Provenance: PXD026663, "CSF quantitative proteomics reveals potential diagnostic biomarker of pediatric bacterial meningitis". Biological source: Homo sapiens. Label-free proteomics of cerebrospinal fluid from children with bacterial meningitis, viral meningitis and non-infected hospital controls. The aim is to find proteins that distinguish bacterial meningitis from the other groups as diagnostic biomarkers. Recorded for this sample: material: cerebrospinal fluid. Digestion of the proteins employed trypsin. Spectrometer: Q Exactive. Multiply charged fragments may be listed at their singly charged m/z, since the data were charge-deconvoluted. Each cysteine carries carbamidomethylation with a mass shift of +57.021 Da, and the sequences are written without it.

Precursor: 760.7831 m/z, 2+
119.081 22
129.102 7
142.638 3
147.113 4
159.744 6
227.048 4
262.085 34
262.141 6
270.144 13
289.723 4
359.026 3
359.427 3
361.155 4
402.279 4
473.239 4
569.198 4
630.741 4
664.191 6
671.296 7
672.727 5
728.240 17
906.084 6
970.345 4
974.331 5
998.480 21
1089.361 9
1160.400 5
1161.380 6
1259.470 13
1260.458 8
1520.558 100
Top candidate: TCVADESAENCDK plus a sodium ion in place of a proton (+21.982 Da), site not determined
Estimated probability: 90%
From protein: Albumin (ALB, P02768)
Peak assignments:
m/z 147.113: y1
m/z 262.141: y2
m/z 974.331: y8
m/z 1089.361: y9
m/z 1160.400: y10
m/z 1259.470: y11
m/z 262.085: b2
m/z 361.155: b3
m/z 129.102: y1-H2O
m/z 1520.558: prec